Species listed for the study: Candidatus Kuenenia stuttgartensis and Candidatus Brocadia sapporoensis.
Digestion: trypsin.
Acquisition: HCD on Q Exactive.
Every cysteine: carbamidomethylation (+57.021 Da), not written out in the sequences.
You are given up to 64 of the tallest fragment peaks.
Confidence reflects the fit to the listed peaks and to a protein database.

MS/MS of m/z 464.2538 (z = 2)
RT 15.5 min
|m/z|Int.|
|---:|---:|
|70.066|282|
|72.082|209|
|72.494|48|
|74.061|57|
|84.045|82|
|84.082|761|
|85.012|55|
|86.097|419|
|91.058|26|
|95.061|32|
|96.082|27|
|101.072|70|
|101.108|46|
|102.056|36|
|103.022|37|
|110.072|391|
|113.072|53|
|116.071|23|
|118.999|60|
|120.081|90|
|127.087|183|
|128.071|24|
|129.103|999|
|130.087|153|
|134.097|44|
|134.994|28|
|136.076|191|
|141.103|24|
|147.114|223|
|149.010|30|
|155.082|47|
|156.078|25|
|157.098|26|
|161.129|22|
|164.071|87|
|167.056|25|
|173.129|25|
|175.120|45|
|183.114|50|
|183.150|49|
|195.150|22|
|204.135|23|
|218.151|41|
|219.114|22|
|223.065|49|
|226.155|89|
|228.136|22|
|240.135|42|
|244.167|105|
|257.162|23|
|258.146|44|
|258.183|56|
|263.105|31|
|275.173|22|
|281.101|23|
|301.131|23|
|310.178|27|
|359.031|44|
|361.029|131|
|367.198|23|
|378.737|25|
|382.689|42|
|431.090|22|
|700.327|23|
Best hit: KVDFYQK - 0.95
Mass error: +7.4 ppm; Matched intensity: 49%; Cleavages seen: 3 of 6; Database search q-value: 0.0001; Source protein: DUF3782 domain-containing protein (KSMBR1_1626, Q1PZX2); Location: 275-281; Order not shown by the fragments: K1-V2, D3-Y5
Peak assignments:
72.082 imm V
84.045 imm Q-NH3
84.082 imm K-NH3
101.072 imm Q
101.108 a1
120.081 imm F
129.103 y1-H2O
130.087 y1-NH3
136.076 imm Y
147.114 y1
257.162 y2-H2O
258.146 y2-NH3
275.173 y2
382.689 b6-NH3^2
700.327 y5